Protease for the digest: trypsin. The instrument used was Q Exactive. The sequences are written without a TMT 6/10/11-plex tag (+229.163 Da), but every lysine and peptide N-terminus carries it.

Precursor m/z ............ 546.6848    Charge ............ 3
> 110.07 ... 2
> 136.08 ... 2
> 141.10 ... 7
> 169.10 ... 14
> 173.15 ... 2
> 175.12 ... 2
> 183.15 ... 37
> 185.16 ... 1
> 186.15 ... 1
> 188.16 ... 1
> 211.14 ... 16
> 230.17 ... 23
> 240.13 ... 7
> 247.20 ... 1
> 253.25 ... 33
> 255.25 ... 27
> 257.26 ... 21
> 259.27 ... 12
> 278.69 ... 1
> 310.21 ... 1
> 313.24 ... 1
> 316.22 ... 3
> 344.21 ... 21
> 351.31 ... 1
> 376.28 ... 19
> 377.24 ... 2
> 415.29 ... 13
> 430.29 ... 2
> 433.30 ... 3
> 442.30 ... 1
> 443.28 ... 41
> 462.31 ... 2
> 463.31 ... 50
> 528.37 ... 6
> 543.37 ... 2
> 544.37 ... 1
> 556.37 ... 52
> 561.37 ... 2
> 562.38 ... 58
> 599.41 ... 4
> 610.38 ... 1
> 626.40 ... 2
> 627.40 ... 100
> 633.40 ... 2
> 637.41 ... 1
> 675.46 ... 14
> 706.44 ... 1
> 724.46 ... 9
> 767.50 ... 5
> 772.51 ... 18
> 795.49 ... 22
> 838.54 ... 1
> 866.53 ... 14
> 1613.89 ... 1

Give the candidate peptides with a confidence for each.
NVLAPAAPIVSK - firm, 99%

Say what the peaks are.
376.28 y1, 463.31 y2, 562.38 y3, 675.46 y4, 772.51 y5, 344.21 b1, 443.28 b2, 556.37 b3, 627.40 b4, 724.46 b5, 795.49 b6, 866.53 b7, 544.37 y3-H2O, 610.38 b4-NH3, 316.22 a1, 415.29 a2, 528.37 a3, 599.41 a4, 767.50 a6, 838.54 a7, 141.10 internal AP-CO, 169.10 internal AP, 183.15 internal PI-CO, 211.14 internal PI, 240.13 internal APA, 310.21 internal PIV, 230.17 cleaved tag

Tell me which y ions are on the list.
y1, y2, y3, y4 and y5.

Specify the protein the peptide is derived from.
Sulfite reductase [ferredoxin], chloroplastic (SIR, Q75NZ0, Pisum sativum), residues 196 to 207; it is shared, with other genes numbering 1.

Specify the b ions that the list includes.
b1, b2, b3, b4, b5, b6 and b7.